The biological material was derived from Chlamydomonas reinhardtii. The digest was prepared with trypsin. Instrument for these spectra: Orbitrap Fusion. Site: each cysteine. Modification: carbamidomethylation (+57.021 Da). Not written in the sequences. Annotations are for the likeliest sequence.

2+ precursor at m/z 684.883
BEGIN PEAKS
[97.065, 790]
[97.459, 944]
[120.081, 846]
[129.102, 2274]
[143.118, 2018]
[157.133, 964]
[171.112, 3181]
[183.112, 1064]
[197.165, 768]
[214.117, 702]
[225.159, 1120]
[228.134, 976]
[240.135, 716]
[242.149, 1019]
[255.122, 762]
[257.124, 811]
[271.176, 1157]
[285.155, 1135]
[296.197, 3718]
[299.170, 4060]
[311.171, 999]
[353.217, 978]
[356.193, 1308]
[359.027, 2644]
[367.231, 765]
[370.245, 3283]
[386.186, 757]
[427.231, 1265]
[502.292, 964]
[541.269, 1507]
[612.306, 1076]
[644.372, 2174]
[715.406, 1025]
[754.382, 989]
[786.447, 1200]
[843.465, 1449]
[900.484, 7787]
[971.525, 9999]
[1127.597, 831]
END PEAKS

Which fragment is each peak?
[(129.102, "y1-H2O"), (143.118, "a2"), (171.112, "b2"), (214.117, "int AAA"), (228.134, "int AGV"), (242.149, "b3"), (257.124, "int AGGA"), (271.176, "y3-H2O"), (285.155, "int GVAG"), (299.170, "b4"), (502.292, "y6"), (644.372, "y8"), (715.406, "y9"), (786.447, "y10"), (843.465, "y11"), (900.484, "y12"), (971.525, "y13")]

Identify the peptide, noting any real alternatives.
GLAGVAGGAAAAAAAAAK
Posterior probability: 99%

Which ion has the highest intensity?
m/z 971.525 represents y13, namely the last 13 residues (AGGAAAAAAAAAK), charge 1+.

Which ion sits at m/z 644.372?
That's y8 at m/z 644.372, in other words the last 8 residues (AAAAAAAK), charge 1+.

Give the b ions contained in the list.
b2, b3 and b4.

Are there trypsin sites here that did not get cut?
No.